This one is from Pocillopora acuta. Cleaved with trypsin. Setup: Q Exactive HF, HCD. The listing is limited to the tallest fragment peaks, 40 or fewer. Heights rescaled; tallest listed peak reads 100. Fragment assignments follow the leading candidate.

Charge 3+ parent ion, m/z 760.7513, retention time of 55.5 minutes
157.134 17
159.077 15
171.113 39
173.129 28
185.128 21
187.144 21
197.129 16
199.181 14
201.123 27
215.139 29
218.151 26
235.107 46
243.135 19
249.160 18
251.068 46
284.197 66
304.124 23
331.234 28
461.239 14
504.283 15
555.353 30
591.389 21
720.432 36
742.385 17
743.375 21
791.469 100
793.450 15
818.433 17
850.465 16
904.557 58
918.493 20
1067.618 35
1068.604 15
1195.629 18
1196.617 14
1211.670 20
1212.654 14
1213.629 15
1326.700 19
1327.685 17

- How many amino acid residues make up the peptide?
  Number of residues: 22.

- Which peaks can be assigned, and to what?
  157.134 internal AL-CO, 159.077 internal TG, 171.113 b2, 185.128 internal AL, 187.144 internal IT-CO, 197.129 internal IT-H2O, 201.123 y2-NH3, 215.139 internal IT, 218.151 y2, 284.197 b3, 331.234 y3, 461.239 internal LAEF, 555.353 b6, 591.389 y5, 720.432 y6, 791.469 y7, 904.557 y8, 1067.618 y9, 1195.629 b13-H2O, 1196.617 b13-NH3, 1211.670 y11, 1326.700 y12

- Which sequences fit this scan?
  VALITGITGQDGSYLAEFLLAK
Confidence in the match: secure, 99%

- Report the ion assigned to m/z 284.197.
  The ion at m/z 284.197 is b3, corresponding to the first 3 residues (VAL), charge 1+.

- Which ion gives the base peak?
  You are looking at y7 at m/z 791.469, which corresponds to the last 7 residues (AEFLLAK), charge 1+.

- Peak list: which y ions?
  y2, y3, y5, y6, y7, y8, y9, y11 and y12.

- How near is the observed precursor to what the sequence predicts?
  We calculate m/z 760.7544, so the error is -4.0 ppm.